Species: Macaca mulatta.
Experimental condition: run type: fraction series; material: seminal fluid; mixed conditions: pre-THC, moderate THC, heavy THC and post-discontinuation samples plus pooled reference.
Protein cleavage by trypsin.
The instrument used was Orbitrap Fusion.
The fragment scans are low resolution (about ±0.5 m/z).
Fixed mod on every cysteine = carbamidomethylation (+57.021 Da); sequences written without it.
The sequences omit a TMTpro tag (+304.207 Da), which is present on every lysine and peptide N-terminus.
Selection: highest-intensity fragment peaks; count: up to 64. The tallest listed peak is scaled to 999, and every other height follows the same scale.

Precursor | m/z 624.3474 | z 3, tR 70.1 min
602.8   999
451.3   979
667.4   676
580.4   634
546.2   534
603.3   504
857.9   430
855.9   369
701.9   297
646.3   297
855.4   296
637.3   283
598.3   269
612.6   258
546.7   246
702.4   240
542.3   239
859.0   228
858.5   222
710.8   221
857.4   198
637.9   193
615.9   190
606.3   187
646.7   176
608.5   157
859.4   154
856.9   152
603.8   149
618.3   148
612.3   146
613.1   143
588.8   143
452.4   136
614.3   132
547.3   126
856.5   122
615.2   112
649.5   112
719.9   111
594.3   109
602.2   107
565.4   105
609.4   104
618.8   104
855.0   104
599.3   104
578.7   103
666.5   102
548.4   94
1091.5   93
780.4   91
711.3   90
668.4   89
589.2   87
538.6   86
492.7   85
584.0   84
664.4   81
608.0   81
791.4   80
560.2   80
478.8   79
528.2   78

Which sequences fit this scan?
1. MQQVENGLSEK (0.99)

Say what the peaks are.
* 602.8 = b8++
* 451.3 = y1
* 667.4 = y3
* 580.4 = y2
* 546.2 = b7++
* 710.8 = b10++
* 452.4 = y1 13C
* 1091.5 = b7
* 780.4 = y4
* 668.4 = y3 13C
* 664.4 = a3
* 791.4 = b4

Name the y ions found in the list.
y1, y2, y3 and y4.

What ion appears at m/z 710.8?
Peak at m/z 710.8, assigned b10++: the first 10 residues (MQQVENGLSE), charge 2+.

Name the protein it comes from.
Serpin family A member 5 (SERPINA5, A0A5F8AF89), residues 378 to 388; it is shared, with other genes numbering 2.

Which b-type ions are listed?
b4, b7, b8 and b10.